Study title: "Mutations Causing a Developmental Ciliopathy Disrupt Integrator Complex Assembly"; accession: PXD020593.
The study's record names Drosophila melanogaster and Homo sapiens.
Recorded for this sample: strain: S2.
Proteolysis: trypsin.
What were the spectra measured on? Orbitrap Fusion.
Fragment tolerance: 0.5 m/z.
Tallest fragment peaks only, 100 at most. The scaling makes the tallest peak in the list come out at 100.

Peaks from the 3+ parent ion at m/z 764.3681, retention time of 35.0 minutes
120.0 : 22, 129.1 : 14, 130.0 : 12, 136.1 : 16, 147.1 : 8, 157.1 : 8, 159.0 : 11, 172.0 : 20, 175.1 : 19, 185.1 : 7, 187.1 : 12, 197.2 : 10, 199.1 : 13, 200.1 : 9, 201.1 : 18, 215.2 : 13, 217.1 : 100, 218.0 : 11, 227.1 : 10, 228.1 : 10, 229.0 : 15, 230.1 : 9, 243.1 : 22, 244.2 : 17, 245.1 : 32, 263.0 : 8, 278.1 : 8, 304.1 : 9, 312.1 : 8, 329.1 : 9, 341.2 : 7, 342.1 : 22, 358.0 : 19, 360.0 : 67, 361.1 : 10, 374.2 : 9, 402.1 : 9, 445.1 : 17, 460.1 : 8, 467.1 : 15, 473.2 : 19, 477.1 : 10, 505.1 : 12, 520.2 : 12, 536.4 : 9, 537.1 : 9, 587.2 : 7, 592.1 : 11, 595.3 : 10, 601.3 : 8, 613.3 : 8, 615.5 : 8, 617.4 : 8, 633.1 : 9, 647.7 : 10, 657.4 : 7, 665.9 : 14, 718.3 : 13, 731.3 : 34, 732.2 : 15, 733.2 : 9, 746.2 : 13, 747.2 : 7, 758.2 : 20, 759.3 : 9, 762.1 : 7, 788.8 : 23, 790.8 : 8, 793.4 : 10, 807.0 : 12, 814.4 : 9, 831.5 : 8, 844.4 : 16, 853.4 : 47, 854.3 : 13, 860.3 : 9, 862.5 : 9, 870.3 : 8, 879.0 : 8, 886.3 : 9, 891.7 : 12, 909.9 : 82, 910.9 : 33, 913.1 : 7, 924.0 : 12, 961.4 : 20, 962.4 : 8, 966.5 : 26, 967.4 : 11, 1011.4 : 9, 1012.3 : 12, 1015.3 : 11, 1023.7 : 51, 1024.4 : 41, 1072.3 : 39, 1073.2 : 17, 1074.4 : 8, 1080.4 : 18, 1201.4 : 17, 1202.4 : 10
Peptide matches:
#1 MLDILEDFLEGEQYKYER - firm, 99%
Calculated monoisotopic mass: 2290.0828 Da
Precursor mass error: -0.1 ppm
Bonds covered: 16 of 17
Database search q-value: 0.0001
Residues the ladder does not order: F8-L9
Assignments:
* 175.1 = y1
* 304.1 = y2
* 467.1 = y3
* 595.3 = y4
* 758.2 = y5
* 886.3 = y6
* 1015.3 = y7
* 1072.3 = y8
* 1201.4 = y9
* 731.3 = y11++
* 788.8 = y12++
* 853.4 = y13++
* 909.9 = y14++
* 966.5 = y15++
* 1023.7 = y16++
* 1080.4 = y17++
* 245.1 = b2
* 360.0 = b3
* 473.2 = b4
* 913.1 = b15++
* 342.1 = b3-H2O
* 217.1 = a2
* 120.0 = imm. F
* 136.1 = imm. Y
* 361.1 = b3 13C
* 759.3 = y5 13C
* 1073.2 = y8 13C
* 1202.4 = y9 13C